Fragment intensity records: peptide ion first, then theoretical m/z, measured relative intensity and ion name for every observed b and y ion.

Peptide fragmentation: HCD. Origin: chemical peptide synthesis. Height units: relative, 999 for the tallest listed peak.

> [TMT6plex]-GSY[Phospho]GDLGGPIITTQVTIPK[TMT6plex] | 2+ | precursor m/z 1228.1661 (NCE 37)
287.192	20	b1
374.224	30	b2
376.276	110	y1
473.328	999	y2
586.413	50	y3
617.253	20	b3
674.275	30	b4
687.460	80	y4
786.529	30	y5
789.302	220	b5
902.386	90	b6
914.587	20	y6
959.407	100	b7
1015.635	10	y7
1016.429	190	b8
1113.482	10	b9
1116.683	40	y8
1226.566	130	b10
1339.650	100	b11
1669.804	20	b14

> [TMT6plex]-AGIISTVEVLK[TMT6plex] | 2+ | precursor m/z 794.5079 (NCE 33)
301.207	340	b1
358.229	380	b2
376.276	749	y1
471.313	999	b3
489.360	519	y2
584.397	649	b4
588.428	400	y3
671.429	320	b5
717.471	410	y4
772.477	470	b6
816.539	250	y5
871.545	250	b7
917.587	220	y6
1000.588	549	b8
1004.619	659	y7
1099.656	420	b9
1117.703	490	y8
1212.740	240	b10
1287.808	220	y10

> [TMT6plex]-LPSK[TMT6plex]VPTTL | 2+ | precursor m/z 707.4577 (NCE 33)
233.150	30	y2
343.254	999	b1
431.250	120	y4
440.307	10	b2
442.802	100	b4^2+
492.336	490	b5^2+
527.339	20	b3
530.318	10	y5
536.334	130	y8^2+
540.863	10	b6^2+
591.387	180	b7^2+
641.910	150	b8^2+
884.597	20	b4
983.665	40	b5
1071.661	310	y8

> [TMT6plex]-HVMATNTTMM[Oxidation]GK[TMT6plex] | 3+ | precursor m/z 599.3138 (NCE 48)
184.118	20	b1^2+
233.652	100	b2^2+
299.173	130	b3^2+
334.691	100	b4^2+
367.229	999	b1
376.276	180	y1
385.215	20	b5^2+
433.297	569	y2
466.298	899	b2
580.333	70	y3
597.338	400	b3
668.375	210	b4
711.373	20	y4
769.423	50	b5
883.466	40	b6

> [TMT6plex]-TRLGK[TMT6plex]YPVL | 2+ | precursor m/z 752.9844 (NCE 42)
231.170	300	y2
328.223	260	y3
331.218	290	b1
487.319	709	b2
507.845	470	b5^2+
589.377	559	b6^2+
600.403	160	b3
637.903	340	b7^2+
657.424	999	b4
687.437	280	b8^2+
905.566	200	y6

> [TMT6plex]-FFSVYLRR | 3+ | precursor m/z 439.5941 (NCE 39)
166.114	20	y2^2+
175.119	999	y1
222.656	60	y3^2+
304.187	130	y4^2+
331.220	50	y2
353.722	60	y5^2+
377.239	609	b1
397.238	80	y6^2+
444.304	100	y3
470.772	220	y7^2+
524.307	509	b2
571.832	80	b7^2+
607.367	120	y4
611.339	699	b3
706.436	20	y5
710.407	160	b4
793.468	50	y6
873.471	50	b5
940.536	30	y7
986.555	20	b6

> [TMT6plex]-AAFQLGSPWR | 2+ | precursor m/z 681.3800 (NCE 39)
175.119	999	y1
301.207	849	b1
361.198	40	y2
372.244	699	b2
458.251	260	y3
519.313	390	b3
545.283	60	y4
602.305	180	y5
647.371	659	b4
715.389	130	y6
760.456	190	b5
817.477	240	b6
843.447	90	y7
904.509	300	b7
990.516	130	y8
1061.553	190	y9
1187.641	50	b9

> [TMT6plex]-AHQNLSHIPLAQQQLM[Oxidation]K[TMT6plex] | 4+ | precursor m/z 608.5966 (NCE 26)
262.159	50	y2^2+
283.666	50	b3^2+
301.207	40	b1
318.701	110	y3^2+
339.852	10	b7^3+
340.688	160	b4^2+
376.276	589	y1
377.547	50	b8^3+
382.731	10	y4^2+
397.230	80	b5^2+
409.898	80	b9^3+
438.266	160	b2
440.746	80	b6^2+
447.593	100	b10^3+
471.272	100	b11^3+
509.275	999	b7^2+
510.789	20	y6^2+
513.958	100	b12^3+
523.311	619	y2
556.644	60	b13^3+
565.817	899	b8^2+
566.325	589	b3
599.330	50	b14^3+
614.343	120	b9^2+
636.395	400	y3
651.376	20	y9^2+
670.885	350	b10^2+
680.368	50	b4
706.404	330	b11^2+
707.918	30	y10^2+
764.454	130	y4
770.433	240	b12^2+
793.452	150	b5
834.463	210	b13^2+
880.484	230	b6
892.512	30	y5
898.492	50	b14^2+
1017.543	250	b7
1130.627	300	b8

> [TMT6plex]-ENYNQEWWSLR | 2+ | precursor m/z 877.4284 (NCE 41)
175.119	999	y1
288.203	150	y2
359.213	709	b1
375.235	210	y3
473.256	639	b2
561.314	260	y4
636.319	410	b3
747.394	619	y5
750.362	519	b4
876.436	120	y6
878.421	460	b5
1007.463	849	b6
1118.538	180	y8
1193.542	160	b7
1395.644	180	y10